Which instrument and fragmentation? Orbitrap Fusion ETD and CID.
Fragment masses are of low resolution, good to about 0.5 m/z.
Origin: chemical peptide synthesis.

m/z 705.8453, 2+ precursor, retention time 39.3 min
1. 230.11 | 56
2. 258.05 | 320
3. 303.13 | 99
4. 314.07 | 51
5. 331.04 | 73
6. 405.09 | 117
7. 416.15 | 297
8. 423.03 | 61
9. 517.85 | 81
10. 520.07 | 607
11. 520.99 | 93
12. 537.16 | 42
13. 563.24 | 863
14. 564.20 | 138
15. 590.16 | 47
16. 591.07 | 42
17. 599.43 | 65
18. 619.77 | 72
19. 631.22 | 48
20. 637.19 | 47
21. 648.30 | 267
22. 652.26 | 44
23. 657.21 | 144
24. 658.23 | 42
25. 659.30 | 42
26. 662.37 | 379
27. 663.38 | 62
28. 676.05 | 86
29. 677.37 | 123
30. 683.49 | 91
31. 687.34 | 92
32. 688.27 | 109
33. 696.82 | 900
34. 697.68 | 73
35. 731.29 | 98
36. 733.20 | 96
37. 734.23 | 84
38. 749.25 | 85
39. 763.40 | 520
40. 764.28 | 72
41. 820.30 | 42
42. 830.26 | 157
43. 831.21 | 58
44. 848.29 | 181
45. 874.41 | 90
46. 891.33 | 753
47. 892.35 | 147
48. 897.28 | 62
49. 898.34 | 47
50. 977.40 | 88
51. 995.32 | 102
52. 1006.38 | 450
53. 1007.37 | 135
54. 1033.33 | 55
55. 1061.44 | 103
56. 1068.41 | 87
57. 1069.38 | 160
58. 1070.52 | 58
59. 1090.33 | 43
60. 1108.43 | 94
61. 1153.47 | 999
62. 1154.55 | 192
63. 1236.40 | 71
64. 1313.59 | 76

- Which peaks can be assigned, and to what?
  303.13	y2
416.15	y3
563.24	y4
662.37	y5
763.40	y6
891.33	y7
1006.38	y8
1153.47	y9
1313.59	y10
657.21	y10^2
258.05	b2
405.09	b3
520.07	b4
749.25	b6
848.29	b7
995.32	b8
1108.43	b9
1236.40	b10
874.41	y7-NH3
631.22	b5-NH3
731.29	b6-H2O
830.26	b7-H2O
977.40	b8-H2O
1090.33	b9-H2O
230.11	a2
820.30	a7
648.30	b5 or y10-H2O^2
696.82	precursor-H2O^2
520.99	b4 M+1
564.20	y4 M+1
663.38	y5 M+1
764.28	y6 M+1
892.35	y7 M+1
1007.37	y8 M+1
1154.55	y9 M+1

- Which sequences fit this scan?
  PC[+57.0215]FDQTVFLQR (confident, 99%)

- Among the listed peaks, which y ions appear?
  y2, y3, y4, y5, y6, y7, y8, y9 and y10.